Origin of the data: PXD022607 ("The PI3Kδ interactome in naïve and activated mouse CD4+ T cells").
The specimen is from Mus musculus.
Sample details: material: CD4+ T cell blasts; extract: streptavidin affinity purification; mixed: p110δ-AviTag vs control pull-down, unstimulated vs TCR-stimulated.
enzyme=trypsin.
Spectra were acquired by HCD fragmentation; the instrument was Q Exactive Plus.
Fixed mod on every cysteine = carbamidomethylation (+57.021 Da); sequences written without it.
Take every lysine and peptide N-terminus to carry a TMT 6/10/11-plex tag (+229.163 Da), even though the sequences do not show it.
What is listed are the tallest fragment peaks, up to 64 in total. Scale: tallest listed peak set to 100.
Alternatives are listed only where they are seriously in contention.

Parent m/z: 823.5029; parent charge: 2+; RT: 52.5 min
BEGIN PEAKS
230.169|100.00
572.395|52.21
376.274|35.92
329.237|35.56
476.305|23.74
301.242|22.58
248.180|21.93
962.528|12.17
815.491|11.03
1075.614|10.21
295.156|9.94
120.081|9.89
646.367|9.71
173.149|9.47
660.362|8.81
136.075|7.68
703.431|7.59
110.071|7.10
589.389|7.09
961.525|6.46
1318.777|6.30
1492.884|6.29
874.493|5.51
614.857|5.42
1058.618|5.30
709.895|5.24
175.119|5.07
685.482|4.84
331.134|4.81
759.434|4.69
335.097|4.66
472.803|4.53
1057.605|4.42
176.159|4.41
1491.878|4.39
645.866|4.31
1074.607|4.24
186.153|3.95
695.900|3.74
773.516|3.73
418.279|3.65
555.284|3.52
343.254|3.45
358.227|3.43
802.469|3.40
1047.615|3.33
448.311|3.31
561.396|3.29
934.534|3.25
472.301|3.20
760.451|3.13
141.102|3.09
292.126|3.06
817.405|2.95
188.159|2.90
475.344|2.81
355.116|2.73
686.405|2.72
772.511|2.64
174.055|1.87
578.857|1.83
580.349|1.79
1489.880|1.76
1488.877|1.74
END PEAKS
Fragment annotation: 376.274 = y1 +K, 475.344 = y2 +V, 572.395 = y3 +P, 685.482 = y4 +L, 772.511 = y5 +S, 1057.605 = y8 +NGN, 329.237 = b1 +V, 476.305 = b2 +F, 589.389 = b3 +L, 703.431 = b4 +N, 760.451 = b5 +G, 874.493 = b6 +N, 961.525 = b7 +S, 1074.607 = b8 +L, 686.405 = b4-NH3, 301.242 = a1, 448.311 = a2, 561.396 = a3, 120.081 = F immonium, 230.169 = whole tag, 1058.618 = y8 iso1
Proposed sequence: VFLNGNSLPVK
Assignment confidence: 99%
Modifications: only the fixed ones; Chemical formula: C71[13C]8H130N16[15N]2O19; Monoisotopic mass: 1644.9969 Da; Mass error: -3.4 ppm; Intensity explained: 60%; From protein: DNA topoisomerase 2-alpha (Top2a, Q01320); Residues: 254-264; Taxon: Mus musculus; Measured neutral mass: 1644.991 Da